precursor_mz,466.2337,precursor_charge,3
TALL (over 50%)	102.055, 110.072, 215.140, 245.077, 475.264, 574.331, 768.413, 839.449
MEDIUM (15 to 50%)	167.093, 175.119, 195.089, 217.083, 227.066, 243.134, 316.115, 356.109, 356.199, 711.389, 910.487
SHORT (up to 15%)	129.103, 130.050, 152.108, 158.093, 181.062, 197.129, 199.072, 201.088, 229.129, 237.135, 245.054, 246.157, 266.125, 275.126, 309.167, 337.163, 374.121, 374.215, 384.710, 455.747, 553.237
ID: LEDEAAGHVTQAR
How sure: confident
Mods: none | Precursor error: +3.6 ppm | Intensity explained: 91% | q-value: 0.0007 | Specificity: one end was not made by the enzyme | Order taken from the database: L1-E2, D3-E4
Assigned peaks:
m/z 215.140: a2
m/z 110.072: H immonium
m/z 245.077: int(ED)
m/z 475.264: y4
m/z 574.331: y5
m/z 768.413: y7
m/z 839.449: y8
m/z 102.055: E immonium
m/z 217.083: int(ED-CO)
m/z 175.119: y1
m/z 711.389: y6
m/z 316.115: int(DEA)
m/z 195.089: int(GH)
m/z 227.066: int(ED-H2O)
m/z 910.487: y9
m/z 243.134: b2
m/z 356.109: int(EDE-H2O)
m/z 356.199: y6 2+
m/z 167.093: int(GH-CO)
m/z 266.125: int(AGH)
m/z 455.747: y9 2+
m/z 201.088: int(EA)
m/z 374.215: y3
m/z 384.710: y7 2+
m/z 374.121: int(EDE)
m/z 237.135: int(HV)
m/z 337.163: int(AAGH)
m/z 246.157: y2
m/z 158.093: y1-NH3
m/z 229.129: y2-NH3

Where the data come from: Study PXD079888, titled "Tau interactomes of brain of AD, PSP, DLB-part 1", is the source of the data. The sample derives from Homo sapiens. Misfolded tau aggregates were immunoprecipitated from postmortem brain of patients with Alzheimer's disease, progressive supranuclear palsy and dementia with Lewy bodies to compare disease-specific tau interactomes. PBS-soluble and sarkosyl-soluble brain fractions were pulled down with the misfolded-tau antibody T18 and quantified by label-free LC-MS/MS, with each sample injected twice. Sample details: material: postmortem brain; clinical group: dementia with Lewy bodies; treatment: pull-down with T18 anti-misfolded tau antibody. Protein digestion was performed with trypsin. The instrument was Q Exactive, and the fragmentation method was HCD.